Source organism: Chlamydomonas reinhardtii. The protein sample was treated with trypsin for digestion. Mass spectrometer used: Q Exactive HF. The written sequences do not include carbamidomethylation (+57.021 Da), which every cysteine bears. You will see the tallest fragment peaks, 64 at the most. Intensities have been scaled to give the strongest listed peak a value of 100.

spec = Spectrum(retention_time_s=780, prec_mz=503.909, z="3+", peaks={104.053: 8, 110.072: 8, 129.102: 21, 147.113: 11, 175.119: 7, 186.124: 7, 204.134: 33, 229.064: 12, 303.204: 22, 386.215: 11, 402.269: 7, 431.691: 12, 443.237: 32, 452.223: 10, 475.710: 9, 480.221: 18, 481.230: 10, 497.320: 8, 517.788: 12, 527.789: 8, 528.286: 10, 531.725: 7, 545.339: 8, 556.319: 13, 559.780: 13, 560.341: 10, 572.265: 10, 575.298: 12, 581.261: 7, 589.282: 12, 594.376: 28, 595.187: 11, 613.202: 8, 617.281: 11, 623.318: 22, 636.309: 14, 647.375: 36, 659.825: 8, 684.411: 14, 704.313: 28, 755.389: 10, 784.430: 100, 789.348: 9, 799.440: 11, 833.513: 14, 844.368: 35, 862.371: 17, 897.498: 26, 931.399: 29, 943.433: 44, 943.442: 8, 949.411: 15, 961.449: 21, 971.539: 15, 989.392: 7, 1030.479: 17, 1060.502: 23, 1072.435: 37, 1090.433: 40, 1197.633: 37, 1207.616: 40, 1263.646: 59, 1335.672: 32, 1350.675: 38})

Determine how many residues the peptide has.
The peptide has 15 residues.

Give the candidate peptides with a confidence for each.
(+27.99)-MSGGDHLHSGTVVGK
ID confidence: strong, 85%

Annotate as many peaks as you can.
ion	m/z
imm(M)	104.053
imm(H)	110.072
y1-H2O	129.102
y1	147.113
y2-H2O	186.124
y2	204.134
b2-H2O	229.064
y3	303.204
y4	402.269
y10++	517.788
y6	560.341
y11++	575.298
b6-H2O	595.187
b6	613.202
y13-H2O++	623.318
y7	647.375
y8	784.430
b10-H2O	989.392
b11-H2O	1090.433
y13	1263.646
y14	1350.675

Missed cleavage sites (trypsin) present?
Missed cleavages: none.